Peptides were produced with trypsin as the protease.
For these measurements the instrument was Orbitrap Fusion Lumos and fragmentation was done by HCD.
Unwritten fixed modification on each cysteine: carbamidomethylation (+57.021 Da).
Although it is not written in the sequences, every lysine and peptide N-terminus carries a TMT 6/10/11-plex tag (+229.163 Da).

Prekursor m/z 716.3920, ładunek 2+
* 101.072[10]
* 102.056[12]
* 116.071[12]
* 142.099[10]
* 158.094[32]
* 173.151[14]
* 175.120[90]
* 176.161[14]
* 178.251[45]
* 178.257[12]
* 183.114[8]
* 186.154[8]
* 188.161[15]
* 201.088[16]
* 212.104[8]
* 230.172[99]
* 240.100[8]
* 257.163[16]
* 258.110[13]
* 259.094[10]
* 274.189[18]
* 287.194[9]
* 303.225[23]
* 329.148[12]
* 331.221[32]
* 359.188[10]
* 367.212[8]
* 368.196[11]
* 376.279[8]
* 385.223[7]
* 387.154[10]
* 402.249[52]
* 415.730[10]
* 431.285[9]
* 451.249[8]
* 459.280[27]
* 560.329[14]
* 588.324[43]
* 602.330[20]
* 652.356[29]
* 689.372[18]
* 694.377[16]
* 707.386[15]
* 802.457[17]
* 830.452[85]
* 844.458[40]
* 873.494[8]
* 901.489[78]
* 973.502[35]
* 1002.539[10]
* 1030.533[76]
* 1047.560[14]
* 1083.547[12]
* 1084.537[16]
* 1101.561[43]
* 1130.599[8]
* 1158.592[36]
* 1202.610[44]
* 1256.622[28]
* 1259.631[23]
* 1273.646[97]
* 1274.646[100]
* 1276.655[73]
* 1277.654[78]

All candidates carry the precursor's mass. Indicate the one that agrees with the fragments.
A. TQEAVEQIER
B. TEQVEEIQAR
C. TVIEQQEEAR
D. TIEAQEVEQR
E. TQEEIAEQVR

(E)

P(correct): 0.99
Fragment annotation:
101.072	imm(Q)
102.056	imm(E)
158.094	y1-NH3
175.120	y1
201.088	int(AE)
230.172	whole tag
240.100	int(QE-H2O)
257.163	y2-NH3
258.110	int(QE)
259.094	int(EE)
274.189	y2
303.225	a1
329.148	int(AEQ)
331.221	b1
385.223	y3-NH3
387.154	int(QEE)
402.249	y3
431.285	a2
459.280	b2
560.329	a3
588.324	b3
602.330	y5
707.386	precursor-H2O^2
802.457	a5
830.452	b5
844.458	y7
873.494	a6
901.489	b6
973.502	y8
1002.539	a7
1030.533	b7
1083.547	y9-H2O
1084.537	y9-NH3
1101.561	y9
1130.599	a8
1158.592	b8